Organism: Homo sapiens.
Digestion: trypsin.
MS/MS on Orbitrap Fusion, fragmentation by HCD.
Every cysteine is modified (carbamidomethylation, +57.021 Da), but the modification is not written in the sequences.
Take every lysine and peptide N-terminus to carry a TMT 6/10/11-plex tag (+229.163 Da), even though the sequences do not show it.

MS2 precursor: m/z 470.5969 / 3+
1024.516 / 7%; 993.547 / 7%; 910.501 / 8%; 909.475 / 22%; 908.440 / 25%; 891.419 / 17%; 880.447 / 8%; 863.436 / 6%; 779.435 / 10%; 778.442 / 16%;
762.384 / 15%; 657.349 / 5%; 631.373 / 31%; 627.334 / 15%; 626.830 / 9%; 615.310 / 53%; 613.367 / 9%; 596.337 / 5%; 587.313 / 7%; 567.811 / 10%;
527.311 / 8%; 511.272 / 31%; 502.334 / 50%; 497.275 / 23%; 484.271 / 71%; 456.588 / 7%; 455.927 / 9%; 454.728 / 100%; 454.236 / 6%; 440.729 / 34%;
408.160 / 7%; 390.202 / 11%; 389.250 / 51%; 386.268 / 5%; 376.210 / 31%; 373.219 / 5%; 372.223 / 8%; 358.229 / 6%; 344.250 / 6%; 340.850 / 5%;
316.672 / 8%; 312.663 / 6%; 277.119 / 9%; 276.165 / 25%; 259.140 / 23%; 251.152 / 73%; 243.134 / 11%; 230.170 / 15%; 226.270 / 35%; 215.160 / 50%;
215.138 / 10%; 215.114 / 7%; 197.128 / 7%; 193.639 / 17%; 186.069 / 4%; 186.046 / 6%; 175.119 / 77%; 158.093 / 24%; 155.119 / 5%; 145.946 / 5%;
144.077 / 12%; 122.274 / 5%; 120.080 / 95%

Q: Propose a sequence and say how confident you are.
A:
* RDMFEILTR, very high, 99%

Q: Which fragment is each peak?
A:
120.080,immonium F
158.093,y1-NH3
175.119,y1
193.639,b1²⁺
197.128,int(LT-H2O)
215.138,int(LT)
230.170,tag ion
243.134,int(EI)
251.152,b2²⁺
259.140,y2-NH3
276.165,y2
277.119,int(FE)
316.672,b3²⁺
372.223,y3-NH3
386.268,b1
389.250,y3
390.202,b4²⁺
408.160,int(MFE)
454.728,b5²⁺
484.271,b2-NH3
502.334,y4
511.272,b6²⁺
567.811,b7²⁺
613.367,y5-H2O
615.310,b3-NH3
631.373,y5
762.384,b4-NH3
778.442,y6
880.447,a5
891.419,b5-NH3
908.440,b5
909.475,y7
1024.516,y8

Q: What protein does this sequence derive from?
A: Myotubularin (MTM1, Q13496), residues 131 to 139.

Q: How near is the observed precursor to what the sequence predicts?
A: From the calculated m/z, 470.5973, an error of -0.8 ppm follows.

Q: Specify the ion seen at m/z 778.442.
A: m/z 778.442, ion y6, the last 6 residues (FEILTR), charge 1+.

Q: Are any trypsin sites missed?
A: 1, C-terminal to R1.